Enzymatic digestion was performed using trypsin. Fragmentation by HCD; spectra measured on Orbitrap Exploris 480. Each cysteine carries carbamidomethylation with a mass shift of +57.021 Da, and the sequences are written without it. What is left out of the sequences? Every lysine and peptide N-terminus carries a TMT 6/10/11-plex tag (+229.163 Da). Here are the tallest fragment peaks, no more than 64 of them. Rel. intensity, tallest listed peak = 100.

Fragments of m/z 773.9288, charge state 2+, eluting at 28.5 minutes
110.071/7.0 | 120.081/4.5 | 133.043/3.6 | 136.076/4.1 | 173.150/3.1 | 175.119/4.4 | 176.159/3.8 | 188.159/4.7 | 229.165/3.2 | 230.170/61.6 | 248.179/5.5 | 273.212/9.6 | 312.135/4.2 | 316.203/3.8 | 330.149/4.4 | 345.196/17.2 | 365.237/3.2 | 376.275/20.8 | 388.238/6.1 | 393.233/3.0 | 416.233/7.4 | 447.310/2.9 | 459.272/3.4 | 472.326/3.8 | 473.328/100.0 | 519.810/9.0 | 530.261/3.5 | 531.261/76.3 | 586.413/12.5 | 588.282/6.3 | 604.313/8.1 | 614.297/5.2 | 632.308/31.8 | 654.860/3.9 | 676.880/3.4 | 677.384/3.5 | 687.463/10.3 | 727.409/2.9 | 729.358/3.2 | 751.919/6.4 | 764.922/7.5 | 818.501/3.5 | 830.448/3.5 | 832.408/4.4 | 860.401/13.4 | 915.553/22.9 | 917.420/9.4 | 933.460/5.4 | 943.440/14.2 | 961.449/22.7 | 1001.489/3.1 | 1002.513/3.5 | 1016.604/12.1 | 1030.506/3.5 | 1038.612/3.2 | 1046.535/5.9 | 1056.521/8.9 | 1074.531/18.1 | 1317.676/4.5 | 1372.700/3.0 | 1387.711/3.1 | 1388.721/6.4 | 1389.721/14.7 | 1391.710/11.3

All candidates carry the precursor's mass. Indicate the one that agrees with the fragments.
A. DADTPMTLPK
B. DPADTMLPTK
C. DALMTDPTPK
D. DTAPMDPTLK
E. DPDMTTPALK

DADTPMTLPK, listed as A. The matched b and y ions number 15 for A, 6 for B, 5 for C, 4 for D and 2 for E.

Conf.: 0.99
Fragment ions: cleaved tag 230.170 | int(TPM-H2O) 312.135 | int(TPM) 330.149 | b1 345.196 | y1 376.275 | a2 388.238 | b2 416.233 | y2 473.328 | b3 531.261 | y3 586.413 | a4 604.313 | b4-H2O 614.297 | b4 632.308 | y4 687.463 | b5 729.358 | precursor-H2O++ 764.922 | y5 818.501 | a6 832.408 | b6 860.401 | y6 915.553 | a7 933.460 | b7-H2O 943.440 | b7 961.449 | y7 1016.604 | a8 1046.535 | b8-H2O 1056.521 | b8 1074.531